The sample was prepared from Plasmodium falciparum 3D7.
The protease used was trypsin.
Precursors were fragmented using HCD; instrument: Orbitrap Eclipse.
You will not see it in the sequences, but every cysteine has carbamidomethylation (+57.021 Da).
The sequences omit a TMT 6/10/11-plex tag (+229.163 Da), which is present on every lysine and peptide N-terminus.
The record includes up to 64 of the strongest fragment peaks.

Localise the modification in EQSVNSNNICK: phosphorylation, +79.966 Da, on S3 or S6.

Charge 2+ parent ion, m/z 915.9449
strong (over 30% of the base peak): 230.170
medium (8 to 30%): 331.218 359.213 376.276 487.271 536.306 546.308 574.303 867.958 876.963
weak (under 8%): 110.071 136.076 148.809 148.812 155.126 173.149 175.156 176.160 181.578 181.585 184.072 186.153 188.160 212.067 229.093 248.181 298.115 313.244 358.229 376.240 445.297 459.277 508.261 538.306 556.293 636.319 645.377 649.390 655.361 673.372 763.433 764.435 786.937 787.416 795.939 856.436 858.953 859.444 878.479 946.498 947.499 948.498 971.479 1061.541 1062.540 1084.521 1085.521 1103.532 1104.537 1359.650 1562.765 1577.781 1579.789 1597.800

What is seen for b3 at 574.303, b4 at 673.372 and b5 at 787.416 fits S6 and does not fit S3. The peptide is EQSVNS(+79.97)NNICK, with the modification on S6.

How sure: 0.99
Explained peaks:
230.170	whole tag
331.218	a1
359.213	b1
376.276	y1
459.277	a2
487.271	b2
536.306	y2
546.308	a3
556.293	b3-18
574.303	b3
645.377	a4
649.390	y3
655.361	b4-18
673.372	b4
763.433	y4
787.416	b5
856.436	b6-98
946.498	y6-98
1084.521	b8-98